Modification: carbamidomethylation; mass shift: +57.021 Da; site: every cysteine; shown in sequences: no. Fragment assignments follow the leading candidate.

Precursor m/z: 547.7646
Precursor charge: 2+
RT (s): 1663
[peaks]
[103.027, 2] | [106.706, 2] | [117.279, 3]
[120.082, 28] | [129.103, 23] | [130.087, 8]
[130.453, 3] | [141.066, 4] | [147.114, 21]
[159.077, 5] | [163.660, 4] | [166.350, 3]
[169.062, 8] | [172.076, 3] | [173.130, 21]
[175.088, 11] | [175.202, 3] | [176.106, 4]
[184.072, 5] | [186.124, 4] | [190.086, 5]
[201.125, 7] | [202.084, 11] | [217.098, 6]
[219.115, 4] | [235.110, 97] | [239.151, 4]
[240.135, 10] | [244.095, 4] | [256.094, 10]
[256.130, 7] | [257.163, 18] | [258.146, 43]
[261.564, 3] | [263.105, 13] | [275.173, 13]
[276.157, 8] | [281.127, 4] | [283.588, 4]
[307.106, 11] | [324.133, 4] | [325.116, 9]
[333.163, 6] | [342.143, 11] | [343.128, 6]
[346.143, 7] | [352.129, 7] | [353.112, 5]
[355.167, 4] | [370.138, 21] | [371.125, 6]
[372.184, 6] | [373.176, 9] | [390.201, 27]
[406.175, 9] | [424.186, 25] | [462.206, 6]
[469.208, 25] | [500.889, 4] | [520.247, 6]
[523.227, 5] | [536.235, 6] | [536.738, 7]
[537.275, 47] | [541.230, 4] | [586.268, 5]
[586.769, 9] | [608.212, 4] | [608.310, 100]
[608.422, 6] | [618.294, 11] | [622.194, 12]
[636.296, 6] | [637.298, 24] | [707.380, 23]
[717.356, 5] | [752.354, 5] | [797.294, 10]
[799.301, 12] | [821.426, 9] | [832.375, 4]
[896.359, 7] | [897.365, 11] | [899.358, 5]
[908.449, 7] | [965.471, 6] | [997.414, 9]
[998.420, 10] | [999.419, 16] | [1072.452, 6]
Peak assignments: 147.114 y1; 276.157 y2; 390.201 y3; 537.275 y4; 608.310 y5; 707.380 y6; 821.426 y7; 908.449 y8; 965.471 y9; 129.103 y1-18; 130.087 y1-17; 258.146 y2-18; 372.184 y3-18; 373.176 y3-17; 520.247 y4-17; 169.062 b2-18; 256.094 b3-18; 370.138 b4-18; 371.125 b4-17; 469.208 b5-18; 541.230 b6-17; 159.077 a2; 184.072 internal-SN-18; 202.084 internal-SN; 219.115 internal-AF; 244.095 internal-NE; 462.206 internal-AFNE; 120.082 imm. F
Best match: EGSNVAFNEK - secure, 99%
Formula: C46H71N13O18 | Intensity explained: 46% | Bonds covered: 9 of 9 | Measured neutral mass: 1093.515 Da | Stretches of unproven order: none

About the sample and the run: Protein cleavage by trypsin. Instrument: Orbitrap Fusion Lumos; fragmentation: HCD.